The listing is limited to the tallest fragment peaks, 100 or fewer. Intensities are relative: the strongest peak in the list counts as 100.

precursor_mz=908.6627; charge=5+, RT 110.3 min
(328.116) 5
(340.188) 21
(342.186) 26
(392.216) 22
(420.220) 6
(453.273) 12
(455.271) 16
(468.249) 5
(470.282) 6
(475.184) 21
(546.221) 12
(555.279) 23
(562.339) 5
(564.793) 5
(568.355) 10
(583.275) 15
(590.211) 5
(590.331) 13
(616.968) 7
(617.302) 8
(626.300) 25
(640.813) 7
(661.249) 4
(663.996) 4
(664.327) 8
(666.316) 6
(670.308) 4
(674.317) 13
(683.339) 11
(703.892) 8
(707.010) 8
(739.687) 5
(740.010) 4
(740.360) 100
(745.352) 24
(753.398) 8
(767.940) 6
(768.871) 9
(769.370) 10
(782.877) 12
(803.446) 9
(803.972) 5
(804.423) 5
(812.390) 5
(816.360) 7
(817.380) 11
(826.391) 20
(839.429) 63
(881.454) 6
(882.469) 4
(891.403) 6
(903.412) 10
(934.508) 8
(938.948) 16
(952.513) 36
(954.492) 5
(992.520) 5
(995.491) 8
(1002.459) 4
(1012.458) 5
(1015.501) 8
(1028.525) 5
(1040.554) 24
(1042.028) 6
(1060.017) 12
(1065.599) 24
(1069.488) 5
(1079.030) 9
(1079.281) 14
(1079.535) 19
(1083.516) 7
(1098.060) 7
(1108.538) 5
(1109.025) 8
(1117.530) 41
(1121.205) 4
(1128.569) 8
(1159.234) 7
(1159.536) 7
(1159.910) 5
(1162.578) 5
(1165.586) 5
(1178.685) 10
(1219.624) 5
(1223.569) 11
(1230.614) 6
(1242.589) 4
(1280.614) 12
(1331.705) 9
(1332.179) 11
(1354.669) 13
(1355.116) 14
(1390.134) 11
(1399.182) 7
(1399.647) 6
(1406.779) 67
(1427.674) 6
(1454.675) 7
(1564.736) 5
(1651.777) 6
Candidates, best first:
  LLPLELHYQFHDFHSPQLEDPDFDAKPMILLVGQYSTGK, probability 90%
Precursor error: +3.3 ppm
Matched intensity: 51%
Bond coverage: 14 of 38
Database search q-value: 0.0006
Measured neutral mass: 4538.277 Da
Order not shown by the fragments: L1-L18, P21-D22, F23-A25, P27-M28, S36-K39
Peak annotations: 740.36 y7; 1406.78 y13; 839.43 y8; 952.51 y9; 342.19 PMI internal; 1040.55 y19(2+); 1065.60 y10; 555.28 y5; 392.22 y4; 340.19 PLE internal; 475.18 DPDF internal; 455.27 PMIL internal; 583.28 PQLED internal; 590.33 PLELH internal; 674.32 PDFDAK internal; 453.27 LPLE internal; 546.22 PDFDA internal; 683.34 y6; 568.36 PMILL internal; 1178.69 y11; 703.89 y13(2+); 753.40 PLELHY internal; 934.51 y17(2+); 1098.06 y20(2+); 420.22 y8(2+); 666.32 y6-17; 1230.61 b20(2+); 767.94 y14(2+); 470.28 KPMI internal; 328.12 DPD internal; 468.25 y9-17(2+); 1162.58 y21(2+); 1121.21 b28(3+)

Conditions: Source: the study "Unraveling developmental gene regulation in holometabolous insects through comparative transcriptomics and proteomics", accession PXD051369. The sample was taken from Bombyx mori. Digested with trypsin. Instrument: Orbitrap Exploris 480 (fragmentation by HCD).